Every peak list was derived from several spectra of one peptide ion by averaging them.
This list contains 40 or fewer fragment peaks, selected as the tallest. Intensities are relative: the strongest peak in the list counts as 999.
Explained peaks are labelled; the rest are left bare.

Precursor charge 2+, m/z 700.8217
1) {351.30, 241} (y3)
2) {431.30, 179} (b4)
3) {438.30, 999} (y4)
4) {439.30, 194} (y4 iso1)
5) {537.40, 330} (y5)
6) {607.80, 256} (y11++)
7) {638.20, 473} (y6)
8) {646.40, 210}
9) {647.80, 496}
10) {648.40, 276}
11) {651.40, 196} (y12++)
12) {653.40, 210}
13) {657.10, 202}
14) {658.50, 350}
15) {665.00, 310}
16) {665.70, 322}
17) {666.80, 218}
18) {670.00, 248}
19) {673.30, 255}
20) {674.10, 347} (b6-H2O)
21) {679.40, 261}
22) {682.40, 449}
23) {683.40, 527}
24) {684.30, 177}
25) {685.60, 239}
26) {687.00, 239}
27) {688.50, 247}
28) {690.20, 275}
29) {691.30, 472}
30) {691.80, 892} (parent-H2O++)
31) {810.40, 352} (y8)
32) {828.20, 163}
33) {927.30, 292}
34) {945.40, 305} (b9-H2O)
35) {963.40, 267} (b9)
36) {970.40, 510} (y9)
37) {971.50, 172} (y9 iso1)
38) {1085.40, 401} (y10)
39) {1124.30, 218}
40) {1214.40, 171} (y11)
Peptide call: VSEDC[Carbamidomethyl]TATVSFGK
Chance of being right: 0.99
PTMs: carbamidomethylation on C5 | Monoisotopic mass: 1399.6289 Da | Intensity explained: 49% | Backbone bonds with an ion: 9 of 12 | Species: Schizosaccharomyces pombe | Order taken from the database: T6-A7, F11-K13

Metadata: Origin (species): Schizosaccharomyces pombe. Tandem mass spectra were obtained by CID. Expect fragment mass errors of up to 0.5 m/z.